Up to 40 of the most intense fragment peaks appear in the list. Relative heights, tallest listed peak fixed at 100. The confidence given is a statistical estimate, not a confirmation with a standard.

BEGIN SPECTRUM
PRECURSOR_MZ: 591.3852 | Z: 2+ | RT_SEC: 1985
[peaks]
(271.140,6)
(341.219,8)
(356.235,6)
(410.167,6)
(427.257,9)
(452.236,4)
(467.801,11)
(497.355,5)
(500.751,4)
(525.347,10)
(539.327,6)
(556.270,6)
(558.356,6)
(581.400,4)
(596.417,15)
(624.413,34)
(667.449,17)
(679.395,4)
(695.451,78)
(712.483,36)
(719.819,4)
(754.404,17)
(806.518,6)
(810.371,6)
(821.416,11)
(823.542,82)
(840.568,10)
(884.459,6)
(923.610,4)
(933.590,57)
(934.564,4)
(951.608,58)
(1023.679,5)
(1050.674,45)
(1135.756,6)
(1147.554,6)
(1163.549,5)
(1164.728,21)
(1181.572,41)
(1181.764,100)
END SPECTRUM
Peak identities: 558.356 -> y5 | 525.347 -> b5 | 624.413 -> b6 | 695.451 -> b7 | 823.542 -> b8 | 951.608 -> b9 | 1050.674 -> b10 | 341.219 -> y3-H2O | 806.518 -> b8-NH3 | 933.590 -> b9-H2O | 934.564 -> b9-NH3 | 497.355 -> a5 | 596.417 -> a6 | 667.449 -> a7 | 923.610 -> a9 | 1181.764 -> parent | 427.257 -> int VAKQ
Likeliest peptide: RLAAIVAKQVL - 99%
Mods: none
Chemical formula: C54H100N16O13
Calculated mass: 1180.7656 Da
Precursor mass error: -8.2 ppm
Matched intensity: 70%
Cleavages seen: 6 of 10
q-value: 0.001
Neutral mass: 1180.756 Da

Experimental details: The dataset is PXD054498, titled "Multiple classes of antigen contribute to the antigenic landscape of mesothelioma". organism=Homo sapiens. Pleural effusion cells lysed; HLA class I complexes immunoprecipitated with W6/32 on Protein A resin, eluted with 10% acetic acid, filtered through a 5 kDa cutoff; Evosep One Whisper 20 SPD, timsTOF Pro 2 DDA with iRT peptides. The sample: material: pleural effusion cells; clinical group: epithelioid malignant pleural mesothelioma; extract: HLA class I peptides (W6/32 immunoprecipitation). Was there a digestion step? No, the peptides were measured without protease treatment. Analysis was carried out on Bruker Daltonics timsTOF series.